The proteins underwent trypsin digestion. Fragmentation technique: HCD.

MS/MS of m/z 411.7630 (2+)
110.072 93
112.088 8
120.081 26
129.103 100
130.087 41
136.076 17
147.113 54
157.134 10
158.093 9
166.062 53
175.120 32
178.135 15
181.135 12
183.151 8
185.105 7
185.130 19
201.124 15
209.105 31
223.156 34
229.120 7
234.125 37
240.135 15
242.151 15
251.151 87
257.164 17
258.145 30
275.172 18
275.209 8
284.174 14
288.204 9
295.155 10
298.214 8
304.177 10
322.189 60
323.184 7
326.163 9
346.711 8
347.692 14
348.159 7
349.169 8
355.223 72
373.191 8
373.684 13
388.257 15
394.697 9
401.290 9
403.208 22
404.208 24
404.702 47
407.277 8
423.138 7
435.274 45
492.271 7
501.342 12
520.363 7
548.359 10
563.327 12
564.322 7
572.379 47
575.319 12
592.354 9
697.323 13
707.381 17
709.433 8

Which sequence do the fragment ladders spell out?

The neutral mass of the precursor (m/z 411.7630, 2+) is 821.511 Da.

y series, C-terminal end first, starting from the mass of water plus a proton (19.018):
y1 147.113: +128.095 = K
y2 275.172: +128.059 = Q
y3 388.257: +113.085 = L/I
y4 501.342: +113.085 = L/I
y5 572.379: +71.037 = A
y6 709.433: +137.054 = H
Between the last y ion and the whole peptide (MH+): 113.09 = L/I

Series: b; read from: N-terminus; start: a proton (1.007):
b2 251.151: +250.144 = a gap (could be H + L/I, in either order)
b3 322.189: +71.038 = A
b4 435.274: +113.085 = L/I
b5 548.359: +113.085 = L/I
Delta mass, final b ion to full peptide (MH+ minus water): 256.15 = a gap (could be K + Q, in either order)

For the matched peptide, LHALLQK, the calculated mass is 821.512 Da. The steps do not tell L from I, so the letters chosen there are not shown by the ladders.

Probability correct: 99%
Annotation:
129.10  y(1)-H2O
110.07  immonium H
251.15  b(2)
355.22  y(6)++
322.19  b(3)
147.11  y(1)
572.38  y(5)
435.27  b(4)
130.09  y(1)-NH3
223.16  a(2)
209.11  internal HA
258.15  y(2)-NH3
185.13  internal AL
275.17  y(2)
257.16  y(2)-H2O
242.15  internal LQ
388.26  y(3)
501.34  y(4)
157.13  internal AL-CO
548.36  b(5)
304.18  b(3)-H2O
298.21  internal ALL
346.71  y(6)-NH3++
407.28  a(4)
709.43  y(6)
520.36  a(5)